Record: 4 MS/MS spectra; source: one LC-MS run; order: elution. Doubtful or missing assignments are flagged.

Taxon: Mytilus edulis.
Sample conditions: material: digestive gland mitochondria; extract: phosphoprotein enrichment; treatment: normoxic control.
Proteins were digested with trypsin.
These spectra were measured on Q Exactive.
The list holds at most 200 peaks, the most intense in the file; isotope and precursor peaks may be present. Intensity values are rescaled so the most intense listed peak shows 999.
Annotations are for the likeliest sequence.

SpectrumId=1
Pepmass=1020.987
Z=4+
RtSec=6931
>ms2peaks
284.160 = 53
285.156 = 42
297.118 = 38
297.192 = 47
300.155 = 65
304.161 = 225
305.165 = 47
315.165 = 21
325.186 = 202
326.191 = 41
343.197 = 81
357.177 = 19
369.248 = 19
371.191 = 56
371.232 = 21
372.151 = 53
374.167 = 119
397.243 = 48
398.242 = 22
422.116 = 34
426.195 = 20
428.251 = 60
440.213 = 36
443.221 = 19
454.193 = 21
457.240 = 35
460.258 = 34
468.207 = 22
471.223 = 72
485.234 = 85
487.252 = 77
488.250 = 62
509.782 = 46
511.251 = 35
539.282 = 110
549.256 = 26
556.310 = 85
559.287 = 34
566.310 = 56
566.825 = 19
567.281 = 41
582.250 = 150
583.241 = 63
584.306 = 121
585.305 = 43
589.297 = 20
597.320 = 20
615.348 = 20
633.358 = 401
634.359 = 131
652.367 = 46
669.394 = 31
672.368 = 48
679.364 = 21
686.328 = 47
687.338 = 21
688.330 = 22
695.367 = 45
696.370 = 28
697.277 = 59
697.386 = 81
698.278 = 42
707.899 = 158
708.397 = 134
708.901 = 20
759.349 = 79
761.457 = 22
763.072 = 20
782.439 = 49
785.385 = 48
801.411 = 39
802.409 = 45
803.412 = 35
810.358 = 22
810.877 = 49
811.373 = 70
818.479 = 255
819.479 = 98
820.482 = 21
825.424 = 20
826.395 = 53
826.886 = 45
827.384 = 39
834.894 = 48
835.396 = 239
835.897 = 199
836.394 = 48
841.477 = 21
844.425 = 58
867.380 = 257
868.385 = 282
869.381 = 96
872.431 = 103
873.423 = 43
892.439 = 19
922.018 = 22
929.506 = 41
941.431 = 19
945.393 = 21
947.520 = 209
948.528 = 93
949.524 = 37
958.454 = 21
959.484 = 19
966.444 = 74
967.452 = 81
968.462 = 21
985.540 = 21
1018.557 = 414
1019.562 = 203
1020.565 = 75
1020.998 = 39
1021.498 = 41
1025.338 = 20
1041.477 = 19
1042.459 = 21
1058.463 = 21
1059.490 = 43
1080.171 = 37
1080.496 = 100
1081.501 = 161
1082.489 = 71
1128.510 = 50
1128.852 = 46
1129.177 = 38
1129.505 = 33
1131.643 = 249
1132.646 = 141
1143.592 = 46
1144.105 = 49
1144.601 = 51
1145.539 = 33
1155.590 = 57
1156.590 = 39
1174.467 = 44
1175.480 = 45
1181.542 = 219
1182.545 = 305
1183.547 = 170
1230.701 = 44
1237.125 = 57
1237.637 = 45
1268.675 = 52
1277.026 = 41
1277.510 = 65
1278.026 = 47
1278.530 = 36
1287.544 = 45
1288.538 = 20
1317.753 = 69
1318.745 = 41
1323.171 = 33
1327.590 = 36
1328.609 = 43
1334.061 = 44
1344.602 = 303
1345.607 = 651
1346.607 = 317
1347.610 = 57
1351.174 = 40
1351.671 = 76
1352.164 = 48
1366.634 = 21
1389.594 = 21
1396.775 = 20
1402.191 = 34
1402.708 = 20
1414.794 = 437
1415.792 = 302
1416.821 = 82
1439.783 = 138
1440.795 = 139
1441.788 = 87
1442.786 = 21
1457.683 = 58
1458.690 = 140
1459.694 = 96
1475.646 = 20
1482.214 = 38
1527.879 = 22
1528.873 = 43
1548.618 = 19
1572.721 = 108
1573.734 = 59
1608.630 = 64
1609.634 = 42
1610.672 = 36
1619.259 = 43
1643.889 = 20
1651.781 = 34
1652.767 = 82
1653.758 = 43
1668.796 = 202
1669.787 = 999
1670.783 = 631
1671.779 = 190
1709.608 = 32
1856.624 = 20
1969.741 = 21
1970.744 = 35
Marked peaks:
* 284.160 = internal PSV
* 285.156 = internal GQV
* 300.155 = b3
* 315.165 = internal KAD
* 357.177 = b4
* 371.191 = internal IAEG
* 371.232 = y3-H2O
* 372.151 = internal GEGQ
* 397.243 = internal IPSV
* 398.242 = internal GQVI
* 422.116 = internal M(ox)NC(cam)
* 428.251 = internal KADI
* 457.240 = a5
* 468.207 = b5-NH3
* 485.234 = b5
* 487.252 = internal PFEI
* 488.250 = internal QVIM(ox)
* 509.782 = y9 2+
* 556.310 = a6
* 567.281 = b6-NH3
* 584.306 = b6
* 585.305 = b6 isotope
* 597.320 = internal PSVIAE
* 615.348 = y5-H2O
* 633.358 = y5
* 634.359 = y5 isotope
* 669.394 = a7
* 697.386 = b7
* 707.899 = y13 2+
* 708.397 = y13 2+ isotope
* 708.901 = y13 2+ 2nd isotope
* 761.457 = y6
* 818.479 = y7
* 819.479 = y7 isotope
* 820.482 = y7 2nd isotope
* 844.425 = b8
* 929.506 = y8-H2O
* 941.431 = b9-NH3
* 947.520 = y8
* 948.528 = y8 isotope
* 949.524 = y8 2nd isotope
* 958.454 = b9
* 1018.557 = y9
* 1019.562 = y9 isotope
* 1020.565 = y9 2nd isotope
* 1041.477 = y28 3+
* 1128.510 = y30 3+
* 1128.852 = y30 3+ isotope
* 1129.177 = y30 3+ 2nd isotope
* 1129.505 = y30 3+ 3rd isotope
* 1131.643 = y10
* 1132.646 = y10 isotope
* 1143.592 = y21 2+
* 1175.480 = b21-NH3 2+
* 1230.701 = y11
* 1277.026 = b23 2+
* 1317.753 = y12
* 1351.174 = y25 2+
* 1351.671 = y25 2+ isotope
* 1352.164 = y25 2+ 2nd isotope
* 1396.775 = y13-H2O
* 1414.794 = y13
* 1415.792 = y13 isotope
* 1527.879 = y14
* 1528.873 = y14 isotope
* 1608.630 = b15
* 1609.634 = b15 isotope
Best candidate: IGEGQVIM(ox)NC(cam)C(cam)TGGDWGEEEKADIPSVIAEGKPFEIK via the M+1 peak (leaning, 75%); or IGEGQVIM(ox)N(deam)C(cam)C(cam)TGGDWGEEEKADIPSVIAEGKPFEIK (doubtful, 10%)
A deamidated peptide is hard to tell from a heavier isotope of the unmodified one.
Measured neutral mass: 4079.919 Da (M+1 peak)

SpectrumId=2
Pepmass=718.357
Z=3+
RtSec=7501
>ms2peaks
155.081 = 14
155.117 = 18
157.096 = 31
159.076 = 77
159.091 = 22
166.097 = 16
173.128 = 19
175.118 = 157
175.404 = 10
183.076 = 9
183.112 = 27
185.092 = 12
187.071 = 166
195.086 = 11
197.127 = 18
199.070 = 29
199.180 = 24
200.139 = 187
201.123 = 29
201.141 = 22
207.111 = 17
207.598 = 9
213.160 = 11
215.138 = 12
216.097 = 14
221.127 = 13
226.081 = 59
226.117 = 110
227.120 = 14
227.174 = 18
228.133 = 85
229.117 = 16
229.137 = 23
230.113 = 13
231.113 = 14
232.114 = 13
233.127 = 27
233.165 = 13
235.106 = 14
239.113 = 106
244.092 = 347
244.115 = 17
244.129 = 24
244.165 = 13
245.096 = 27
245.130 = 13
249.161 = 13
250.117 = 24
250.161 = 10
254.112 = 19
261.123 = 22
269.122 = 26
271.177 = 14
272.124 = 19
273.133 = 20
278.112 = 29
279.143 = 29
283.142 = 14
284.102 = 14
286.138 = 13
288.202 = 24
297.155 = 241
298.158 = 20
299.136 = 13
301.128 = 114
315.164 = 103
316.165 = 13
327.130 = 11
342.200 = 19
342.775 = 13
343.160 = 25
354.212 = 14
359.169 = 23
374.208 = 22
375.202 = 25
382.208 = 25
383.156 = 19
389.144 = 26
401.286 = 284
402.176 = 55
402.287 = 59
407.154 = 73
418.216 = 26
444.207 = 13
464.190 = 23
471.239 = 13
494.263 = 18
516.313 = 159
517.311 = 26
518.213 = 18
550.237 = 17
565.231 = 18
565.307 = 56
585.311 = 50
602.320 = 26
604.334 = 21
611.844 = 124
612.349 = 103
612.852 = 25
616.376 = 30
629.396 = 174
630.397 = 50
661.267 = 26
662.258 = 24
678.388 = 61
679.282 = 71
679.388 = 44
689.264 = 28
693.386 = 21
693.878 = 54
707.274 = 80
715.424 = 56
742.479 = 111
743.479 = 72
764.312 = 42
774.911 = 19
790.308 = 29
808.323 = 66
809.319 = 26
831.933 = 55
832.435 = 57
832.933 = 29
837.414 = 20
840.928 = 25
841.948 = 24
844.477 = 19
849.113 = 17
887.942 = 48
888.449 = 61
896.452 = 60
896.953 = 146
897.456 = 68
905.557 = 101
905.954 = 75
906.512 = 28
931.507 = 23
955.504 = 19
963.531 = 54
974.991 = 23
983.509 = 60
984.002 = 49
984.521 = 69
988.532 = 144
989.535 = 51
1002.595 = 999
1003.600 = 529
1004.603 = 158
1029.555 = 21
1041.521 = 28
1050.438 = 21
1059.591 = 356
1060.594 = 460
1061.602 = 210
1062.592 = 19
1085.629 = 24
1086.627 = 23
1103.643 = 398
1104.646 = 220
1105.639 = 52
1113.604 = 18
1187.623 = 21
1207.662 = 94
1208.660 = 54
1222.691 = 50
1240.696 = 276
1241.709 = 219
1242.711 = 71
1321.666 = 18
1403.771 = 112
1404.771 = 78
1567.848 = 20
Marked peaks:
* 157.096 = internal GV
* 159.076 = a2
* 175.118 = y1
* 187.071 = b2
* 199.180 = internal LI-CO
* 201.123 = internal VE-CO
* 216.097 = a3
* 226.081 = b3-H2O
* 227.174 = internal LI
* 229.117 = internal VE
* 233.127 = internal PY-CO
* 239.113 = internal HT
* 244.092 = b3
* 261.123 = internal PY
* 271.177 = y2-NH3
* 272.124 = internal DGV
* 273.133 = internal YH-CO
* 286.138 = internal GVE
* 288.202 = y2
* 299.136 = internal YY-CO
* 301.128 = internal YH
* 315.164 = a4
* 316.165 = a4 isotope
* 327.130 = internal YY
* 342.200 = internal LID
* 343.160 = b4
* 374.208 = internal PYL
* 401.286 = y3
* 402.176 = internal YHT
* 402.287 = y3 isotope
* 464.190 = internal YYH
* 516.313 = y4
* 517.311 = y4 isotope
* 602.320 = internal PYLID
* 611.844 = y10-H2O 2+
* 612.349 = y10-H2O 2+ isotope
* 612.852 = y10-H2O 2+ 2nd isotope
* 629.396 = y5
* 630.397 = y5 isotope
* 693.386 = y11-H2O 2+
* 693.878 = y11-NH3 2+
* 742.479 = y6
* 743.479 = y6 isotope
* 774.911 = y12-H2O 2+
* 896.953 = y14-H2O 2+
* 897.456 = y14-H2O 2+ isotope
* 905.954 = y14 2+
* 974.991 = y16-H2O 2+
* 1002.595 = y8
* 1003.600 = y8 isotope
* 1004.603 = y8 2nd isotope
* 1085.629 = y9-H2O
* 1086.627 = y9-H2O isotope
* 1103.643 = y9
* 1104.646 = y9 isotope
* 1222.691 = y10-H2O
* 1240.696 = y10
* 1241.709 = y10 isotope
* 1242.711 = y10 2nd isotope
* 1403.771 = y11
* 1404.771 = y11 isotope
Best candidate: ADGVEN(deam)YYHTPYLIDLIR (leaning, 80%); or ADGVENYYHTPYLIDLIR via the M+1 peak (doubtful, 15%)
A deamidated peptide is hard to tell from a heavier isotope of the unmodified one.
Measured neutral mass: 2152.049 Da

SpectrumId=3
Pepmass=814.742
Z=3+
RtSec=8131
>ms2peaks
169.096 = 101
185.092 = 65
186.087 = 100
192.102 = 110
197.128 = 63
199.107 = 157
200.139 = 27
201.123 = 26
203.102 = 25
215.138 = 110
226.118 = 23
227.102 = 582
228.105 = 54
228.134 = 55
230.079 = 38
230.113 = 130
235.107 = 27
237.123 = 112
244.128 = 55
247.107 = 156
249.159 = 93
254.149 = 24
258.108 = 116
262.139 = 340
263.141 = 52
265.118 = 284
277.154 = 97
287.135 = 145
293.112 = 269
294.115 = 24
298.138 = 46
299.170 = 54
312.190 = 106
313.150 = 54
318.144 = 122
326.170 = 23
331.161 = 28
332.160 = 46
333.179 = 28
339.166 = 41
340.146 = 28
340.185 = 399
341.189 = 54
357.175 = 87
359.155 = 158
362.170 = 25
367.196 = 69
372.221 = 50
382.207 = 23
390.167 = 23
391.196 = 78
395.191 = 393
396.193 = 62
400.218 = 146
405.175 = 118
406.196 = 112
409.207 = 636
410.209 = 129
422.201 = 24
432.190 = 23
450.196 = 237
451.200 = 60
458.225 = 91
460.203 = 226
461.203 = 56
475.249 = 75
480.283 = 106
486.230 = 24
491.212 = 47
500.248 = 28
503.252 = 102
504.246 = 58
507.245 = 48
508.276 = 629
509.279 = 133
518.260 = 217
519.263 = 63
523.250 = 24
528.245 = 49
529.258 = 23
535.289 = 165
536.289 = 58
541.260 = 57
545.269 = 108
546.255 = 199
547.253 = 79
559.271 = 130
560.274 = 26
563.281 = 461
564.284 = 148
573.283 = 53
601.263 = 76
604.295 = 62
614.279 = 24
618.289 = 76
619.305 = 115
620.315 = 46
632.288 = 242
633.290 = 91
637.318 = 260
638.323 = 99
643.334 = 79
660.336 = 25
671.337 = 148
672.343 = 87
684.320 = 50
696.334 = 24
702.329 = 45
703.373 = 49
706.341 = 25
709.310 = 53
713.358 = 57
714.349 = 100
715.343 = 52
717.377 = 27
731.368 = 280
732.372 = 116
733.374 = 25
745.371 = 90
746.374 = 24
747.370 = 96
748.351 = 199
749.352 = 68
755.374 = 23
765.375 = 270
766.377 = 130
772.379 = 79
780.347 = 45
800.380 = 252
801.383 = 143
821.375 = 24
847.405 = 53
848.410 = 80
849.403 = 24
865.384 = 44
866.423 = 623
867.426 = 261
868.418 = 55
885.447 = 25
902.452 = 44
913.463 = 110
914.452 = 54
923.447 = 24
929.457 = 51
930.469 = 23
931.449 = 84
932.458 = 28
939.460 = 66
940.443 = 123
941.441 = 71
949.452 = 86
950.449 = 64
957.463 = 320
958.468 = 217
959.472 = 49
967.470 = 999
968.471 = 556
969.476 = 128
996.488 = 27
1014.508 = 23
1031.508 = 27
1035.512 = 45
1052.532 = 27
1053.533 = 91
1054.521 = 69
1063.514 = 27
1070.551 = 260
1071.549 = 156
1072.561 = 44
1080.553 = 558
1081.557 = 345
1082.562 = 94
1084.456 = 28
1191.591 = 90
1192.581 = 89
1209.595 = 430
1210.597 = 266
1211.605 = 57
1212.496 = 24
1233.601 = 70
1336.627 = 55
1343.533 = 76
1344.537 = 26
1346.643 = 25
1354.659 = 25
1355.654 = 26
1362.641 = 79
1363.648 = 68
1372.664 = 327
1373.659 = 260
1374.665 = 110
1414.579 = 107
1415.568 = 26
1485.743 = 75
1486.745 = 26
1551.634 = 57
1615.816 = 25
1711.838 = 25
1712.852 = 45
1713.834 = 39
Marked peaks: none
Best candidate: unassigned
Measured neutral mass: 2441.204 Da

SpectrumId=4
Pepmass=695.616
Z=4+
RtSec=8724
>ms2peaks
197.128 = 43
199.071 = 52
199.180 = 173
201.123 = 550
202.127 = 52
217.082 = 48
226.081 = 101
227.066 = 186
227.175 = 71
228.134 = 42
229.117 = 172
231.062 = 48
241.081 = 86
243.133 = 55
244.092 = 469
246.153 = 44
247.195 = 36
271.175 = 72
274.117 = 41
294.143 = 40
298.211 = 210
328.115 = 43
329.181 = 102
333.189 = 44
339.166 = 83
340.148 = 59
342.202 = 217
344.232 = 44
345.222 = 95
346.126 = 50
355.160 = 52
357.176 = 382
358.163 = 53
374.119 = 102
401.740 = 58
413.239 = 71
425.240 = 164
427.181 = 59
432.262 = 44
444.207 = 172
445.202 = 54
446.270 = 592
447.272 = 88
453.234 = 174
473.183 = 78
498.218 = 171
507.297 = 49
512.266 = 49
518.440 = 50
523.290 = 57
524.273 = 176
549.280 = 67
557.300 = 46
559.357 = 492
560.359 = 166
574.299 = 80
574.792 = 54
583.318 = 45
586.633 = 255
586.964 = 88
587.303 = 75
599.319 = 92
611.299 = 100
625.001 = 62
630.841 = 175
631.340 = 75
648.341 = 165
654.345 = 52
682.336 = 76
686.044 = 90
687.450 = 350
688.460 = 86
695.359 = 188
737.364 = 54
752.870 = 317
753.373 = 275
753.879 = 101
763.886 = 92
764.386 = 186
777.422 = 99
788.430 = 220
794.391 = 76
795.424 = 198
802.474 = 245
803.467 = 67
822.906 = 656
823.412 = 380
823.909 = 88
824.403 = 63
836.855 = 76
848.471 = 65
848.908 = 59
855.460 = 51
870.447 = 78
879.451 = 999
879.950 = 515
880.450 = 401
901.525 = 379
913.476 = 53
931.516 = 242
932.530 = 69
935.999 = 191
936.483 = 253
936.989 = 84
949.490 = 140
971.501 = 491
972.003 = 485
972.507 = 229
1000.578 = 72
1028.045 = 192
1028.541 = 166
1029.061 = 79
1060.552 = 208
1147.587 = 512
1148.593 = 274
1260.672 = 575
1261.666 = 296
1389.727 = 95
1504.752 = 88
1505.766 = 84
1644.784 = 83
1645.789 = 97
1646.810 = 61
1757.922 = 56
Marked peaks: none
Best candidate: no peptide assigned
Measured neutral mass: 2778.435 Da